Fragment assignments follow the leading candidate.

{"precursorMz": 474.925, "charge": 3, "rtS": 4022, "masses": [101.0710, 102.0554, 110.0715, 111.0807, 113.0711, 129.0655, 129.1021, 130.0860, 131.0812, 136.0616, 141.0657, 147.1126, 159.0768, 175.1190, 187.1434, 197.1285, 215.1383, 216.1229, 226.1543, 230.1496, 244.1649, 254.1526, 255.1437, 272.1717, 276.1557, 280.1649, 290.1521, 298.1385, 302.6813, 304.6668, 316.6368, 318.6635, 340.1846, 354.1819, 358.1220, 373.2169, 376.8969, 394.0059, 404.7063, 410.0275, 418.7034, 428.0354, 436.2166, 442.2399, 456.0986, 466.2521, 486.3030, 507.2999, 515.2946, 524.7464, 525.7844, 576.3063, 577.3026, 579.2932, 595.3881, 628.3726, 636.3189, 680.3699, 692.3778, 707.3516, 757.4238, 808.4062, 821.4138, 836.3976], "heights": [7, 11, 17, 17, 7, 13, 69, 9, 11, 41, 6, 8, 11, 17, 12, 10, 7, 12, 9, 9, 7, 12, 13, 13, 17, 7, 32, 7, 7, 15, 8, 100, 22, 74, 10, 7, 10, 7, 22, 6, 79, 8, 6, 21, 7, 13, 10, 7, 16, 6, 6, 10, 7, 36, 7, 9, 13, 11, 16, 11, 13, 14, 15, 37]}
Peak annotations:
175.1190 → y1
579.2932 → y5
290.1521 → y5^2
692.3778 → y6
821.4138 → y7
525.7844 → y9^2
576.3063 → y10^2
159.0768 → b2
515.2946 → y5-CH4SO
757.4238 → y7-CH4SO
466.2521 → y8-H2O^2
141.0657 → b2-H2O
254.1526 → b3-H2O
131.0812 → a2
244.1649 → a3
102.0554 → Imm-E
Peptide: GTITTKELGTVM(+15.99)R (confident, 99%)
Monoisotopic mass: 1421.7548 Da | Explained intensity: 22% | Measured neutral mass: 1421.753 Da | Order not fixed by the main ion series: G1-T2, T5-K6, G9-M12

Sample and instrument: Species in the dataset: Macaca mulatta and Rattus norvegicus. Sample conditions: material: dorsolateral prefrontal cortex; time: 28.6 years of age; age group: aged; extract: heat-stable fraction, TiO2 phosphopeptide enrichment. The digest was prepared with trypsin. Tandem mass spectra were obtained on Q Exactive.